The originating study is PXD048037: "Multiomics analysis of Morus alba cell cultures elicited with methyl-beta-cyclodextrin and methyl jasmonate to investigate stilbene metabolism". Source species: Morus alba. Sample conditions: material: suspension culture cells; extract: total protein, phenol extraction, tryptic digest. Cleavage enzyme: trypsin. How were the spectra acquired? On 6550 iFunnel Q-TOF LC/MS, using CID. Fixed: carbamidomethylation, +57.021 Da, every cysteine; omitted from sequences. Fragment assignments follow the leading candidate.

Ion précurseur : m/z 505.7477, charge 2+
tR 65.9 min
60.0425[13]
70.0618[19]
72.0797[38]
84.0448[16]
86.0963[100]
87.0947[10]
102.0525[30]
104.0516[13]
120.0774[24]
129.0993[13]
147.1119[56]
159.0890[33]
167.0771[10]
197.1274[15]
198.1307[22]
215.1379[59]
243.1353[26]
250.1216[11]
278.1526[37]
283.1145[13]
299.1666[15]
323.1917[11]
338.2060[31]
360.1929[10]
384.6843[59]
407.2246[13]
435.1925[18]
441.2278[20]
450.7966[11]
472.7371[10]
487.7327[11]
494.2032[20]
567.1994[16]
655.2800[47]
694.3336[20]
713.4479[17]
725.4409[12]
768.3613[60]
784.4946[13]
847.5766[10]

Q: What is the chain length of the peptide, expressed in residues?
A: It contains 8 residues.

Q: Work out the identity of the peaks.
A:
147.1119	y1
278.1526	y2
655.2800	y5
768.3613	y6
384.6843	y6²⁺
441.2278	y7²⁺
243.1353	b2
338.2060	b3-H2O
215.1379	a2
84.0448	immonium E-H2O
86.0963	immonium L/I
104.0516	immonium M

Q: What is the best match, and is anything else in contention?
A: EILDDFMK
Chance of being right: 98%
Other contenders: nothing close